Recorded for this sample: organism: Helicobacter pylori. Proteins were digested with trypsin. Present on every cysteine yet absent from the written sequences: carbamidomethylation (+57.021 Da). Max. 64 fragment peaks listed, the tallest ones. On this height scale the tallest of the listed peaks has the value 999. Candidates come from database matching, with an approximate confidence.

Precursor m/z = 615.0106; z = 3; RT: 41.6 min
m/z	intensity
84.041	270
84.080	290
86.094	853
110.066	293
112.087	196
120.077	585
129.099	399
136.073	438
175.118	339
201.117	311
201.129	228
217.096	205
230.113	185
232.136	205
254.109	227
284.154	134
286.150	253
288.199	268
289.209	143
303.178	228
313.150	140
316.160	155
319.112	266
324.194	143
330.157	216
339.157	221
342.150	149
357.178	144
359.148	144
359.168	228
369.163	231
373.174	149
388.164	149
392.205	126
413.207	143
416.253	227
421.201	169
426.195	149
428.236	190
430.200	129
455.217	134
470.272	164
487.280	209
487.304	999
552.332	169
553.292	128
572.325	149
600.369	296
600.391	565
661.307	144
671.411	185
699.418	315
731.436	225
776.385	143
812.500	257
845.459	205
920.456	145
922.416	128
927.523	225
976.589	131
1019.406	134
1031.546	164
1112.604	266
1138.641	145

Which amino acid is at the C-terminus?
Arginine, i.e. R.

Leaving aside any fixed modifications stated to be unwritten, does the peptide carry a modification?
No.

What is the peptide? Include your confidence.
KLTQEVIDANMLAIQR, probability 0.99

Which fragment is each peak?
86.09,Imm-L/I
112.09,Imm-R-17
175.12,y1
286.15,y2-17
303.18,y2
357.18,int. QEV
470.27,y4-17
487.30,y4
600.39,y5
671.41,a6
699.42,b6
731.44,y6
812.50,b7
845.46,y7
927.52,b8
1031.55,y9
1112.60,b10

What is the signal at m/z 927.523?
The peak at m/z 927.523 is b8: the first 8 residues (KLTQEVID), charge 1+.